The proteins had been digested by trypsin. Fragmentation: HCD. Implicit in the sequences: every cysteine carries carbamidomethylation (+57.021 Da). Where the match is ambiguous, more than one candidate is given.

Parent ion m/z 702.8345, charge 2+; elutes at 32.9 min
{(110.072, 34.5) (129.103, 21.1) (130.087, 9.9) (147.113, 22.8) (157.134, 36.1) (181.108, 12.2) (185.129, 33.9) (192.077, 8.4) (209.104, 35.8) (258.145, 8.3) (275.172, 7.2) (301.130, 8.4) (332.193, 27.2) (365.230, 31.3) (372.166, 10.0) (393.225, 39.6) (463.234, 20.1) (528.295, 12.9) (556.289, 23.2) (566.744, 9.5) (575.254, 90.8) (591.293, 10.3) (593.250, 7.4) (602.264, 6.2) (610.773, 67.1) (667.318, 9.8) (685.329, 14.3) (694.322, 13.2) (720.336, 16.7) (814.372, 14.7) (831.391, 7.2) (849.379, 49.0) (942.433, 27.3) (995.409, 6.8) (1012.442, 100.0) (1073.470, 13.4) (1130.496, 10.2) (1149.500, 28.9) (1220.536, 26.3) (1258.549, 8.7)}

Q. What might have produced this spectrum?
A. AIAHYEQ[Deamidated]QMGQK, 98%

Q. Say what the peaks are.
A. 147.11 (y1); 275.17 (y2); 332.19 (y3); 463.23 (y4); 591.29 (y5); 720.34 (y6); 849.38 (y7); 1012.44 (y8); 1149.50 (y9); 575.25 (y9²⁺); 1220.54 (y10); 610.77 (y10²⁺); 667.32 (y11²⁺); 185.13 (b2); 393.23 (b4); 556.29 (b5); 685.33 (b6); 814.37 (b7); 942.43 (b8); 1073.47 (b9); 1130.50 (b10); 1258.55 (b11); 129.10 (y1-H2O); 130.09 (y1-NH3); 258.15 (y2-NH3); 995.41 (y8-NH3); 566.74 (y9-NH3²⁺); 602.26 (y10-NH3²⁺); 157.13 (a2); 365.23 (a4); 528.30 (a5); 694.32 (p-NH3²⁺); 181.11 (int AH-CO); 209.10 (int AH); 301.13 (int HY); 372.17 (int AHY); 110.07 (Imm-H)